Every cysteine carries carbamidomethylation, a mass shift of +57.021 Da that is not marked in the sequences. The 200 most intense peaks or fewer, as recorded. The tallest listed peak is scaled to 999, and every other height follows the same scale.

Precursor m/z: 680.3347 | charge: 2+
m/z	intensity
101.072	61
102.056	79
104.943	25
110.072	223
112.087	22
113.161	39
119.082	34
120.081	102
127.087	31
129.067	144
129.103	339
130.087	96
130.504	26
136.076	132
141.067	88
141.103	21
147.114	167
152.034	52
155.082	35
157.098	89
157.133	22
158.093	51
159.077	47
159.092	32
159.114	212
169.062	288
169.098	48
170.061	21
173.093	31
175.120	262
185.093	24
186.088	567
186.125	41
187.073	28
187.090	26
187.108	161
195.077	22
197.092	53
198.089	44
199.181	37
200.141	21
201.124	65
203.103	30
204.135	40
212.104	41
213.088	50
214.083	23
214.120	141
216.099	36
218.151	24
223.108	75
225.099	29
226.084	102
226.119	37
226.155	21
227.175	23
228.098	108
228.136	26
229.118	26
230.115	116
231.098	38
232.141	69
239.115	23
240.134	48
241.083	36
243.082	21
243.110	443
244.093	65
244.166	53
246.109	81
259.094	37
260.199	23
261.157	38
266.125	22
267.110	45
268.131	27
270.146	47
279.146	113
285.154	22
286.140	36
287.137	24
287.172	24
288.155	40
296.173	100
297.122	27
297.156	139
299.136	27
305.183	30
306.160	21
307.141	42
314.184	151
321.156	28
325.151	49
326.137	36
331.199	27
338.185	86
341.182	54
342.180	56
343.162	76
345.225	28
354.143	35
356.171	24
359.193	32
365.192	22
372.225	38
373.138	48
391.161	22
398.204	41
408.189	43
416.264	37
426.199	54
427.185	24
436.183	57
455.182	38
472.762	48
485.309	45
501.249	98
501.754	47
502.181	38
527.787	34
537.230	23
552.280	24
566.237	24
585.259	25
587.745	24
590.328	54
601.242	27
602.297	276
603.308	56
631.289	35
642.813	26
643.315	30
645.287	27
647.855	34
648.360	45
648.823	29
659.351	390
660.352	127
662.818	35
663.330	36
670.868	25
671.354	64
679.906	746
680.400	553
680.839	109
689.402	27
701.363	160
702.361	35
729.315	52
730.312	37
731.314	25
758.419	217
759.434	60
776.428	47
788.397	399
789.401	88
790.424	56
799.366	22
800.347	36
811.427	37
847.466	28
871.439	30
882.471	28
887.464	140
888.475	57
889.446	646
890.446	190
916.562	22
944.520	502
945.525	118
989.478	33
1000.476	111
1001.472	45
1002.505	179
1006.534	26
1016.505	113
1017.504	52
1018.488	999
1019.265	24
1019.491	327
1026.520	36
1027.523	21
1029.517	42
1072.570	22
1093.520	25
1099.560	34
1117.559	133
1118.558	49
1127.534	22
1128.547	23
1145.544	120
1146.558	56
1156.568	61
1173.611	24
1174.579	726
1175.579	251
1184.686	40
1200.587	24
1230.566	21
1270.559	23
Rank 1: GQGVETSVTYYR 99%
Mods: none
Monoisotopic mass: 1358.6466 Da
Error: +6.0 ppm
Cleavages seen: 10 of 11
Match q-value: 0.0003
Protein match: Cytochrome b5 (CYB5B, F7CC72)
Position in protein: 13-24
Order taken from the database: G1-Q2
Assigned peaks: Imm-Q = 101.07; Imm-E = 102.06; Imm-R-NH3 = 112.09; internal GV-CO = 129.10; Imm-Y = 136.08; internal GV = 157.10; a2 = 158.09; internal SV-CO = 159.11; b2-NH3 = 169.06; internal SV-H2O = 169.10; y1 = 175.12; b2 = 186.09; b2+i = 187.09; internal SV = 187.11; internal VT = 201.12; internal ET-CO = 203.10; internal ET-H2O = 213.09; b3-H2O = 225.10; b3-NH3 = 226.08; internal VE = 229.12; internal ET = 231.10; b3 = 243.11; internal GVE-H2O = 268.13; internal TSV-H2O = 270.15; internal GVE = 286.14; internal TSV = 288.16; a4 = 314.18; y2-NH3 = 321.16; b4-NH3 = 325.15; y2 = 338.19; b4 = 342.18; y3 = 501.25; y4 = 602.30; y11-H2O²⁺ = 642.81; y11-NH3²⁺ = 643.32; y5 = 701.36; y5+i = 702.36; y6 = 788.40; y6+i = 789.40; y7-H2O = 871.44; y7 = 889.45; y7+i = 890.45; y8-H2O = 1000.48; y8-H2O+i = 1001.47; y8 = 1018.49; y8+i = 1019.49; y9 = 1117.56; y9+i = 1118.56; y10-H2O = 1156.57; y10 = 1174.58; y10+i = 1175.58

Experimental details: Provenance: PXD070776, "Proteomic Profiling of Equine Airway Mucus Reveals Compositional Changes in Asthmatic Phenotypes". Species of origin: Equus caballus. Alcian Blue precipitation of mucus from cell-free BALF, resolubilisation, dialysis, FASP with Lys-C/trypsin digestion, C18 StageTip desalting; nano-LC (PepMap C18, 50 cm) on Q Exactive HF, data-dependent top-15, label-free quantification. Sample conditions: material: airway mucus from bronchoalveolar lavage fluid; extract: Alcian Blue precipitated mucus pellet, FASP tryptic digest. Proteins were proteolysed with trypsin. The mass spectrometer used was Q Exactive HF, with HCD as the fragmentation method.